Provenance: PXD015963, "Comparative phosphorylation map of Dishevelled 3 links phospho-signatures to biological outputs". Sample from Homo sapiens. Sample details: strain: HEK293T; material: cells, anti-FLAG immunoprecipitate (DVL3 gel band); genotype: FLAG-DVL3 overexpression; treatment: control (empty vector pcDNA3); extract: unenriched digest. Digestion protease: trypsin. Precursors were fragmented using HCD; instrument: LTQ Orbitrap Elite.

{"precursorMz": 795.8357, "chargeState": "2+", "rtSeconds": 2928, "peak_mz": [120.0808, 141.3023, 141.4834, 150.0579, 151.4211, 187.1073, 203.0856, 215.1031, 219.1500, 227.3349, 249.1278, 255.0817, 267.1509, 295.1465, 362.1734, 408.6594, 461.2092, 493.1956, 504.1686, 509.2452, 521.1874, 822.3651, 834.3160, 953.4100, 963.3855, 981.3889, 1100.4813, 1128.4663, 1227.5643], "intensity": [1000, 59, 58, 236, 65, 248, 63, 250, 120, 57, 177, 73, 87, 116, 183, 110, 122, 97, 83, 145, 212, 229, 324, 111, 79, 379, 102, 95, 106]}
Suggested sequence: MAM(+15.99)GNPSEFFVDVM (80%); alternatively M(+15.99)AMGNPSEFFVDVM (20%)
The peaks do not settle the modification site.
Fragment annotation (first sequence): 120.08: immonium F, 150.06: y1, 187.11: int. VD-CO, 203.09: b2, 215.10: int. VD, 249.13: y2, 267.15: int. FF-CO, 295.15: int. FF, 362.17: int. FVD, 493.20: a5, 509.25: int. FFVD, 521.19: b5, 834.32: b8, 981.39: b9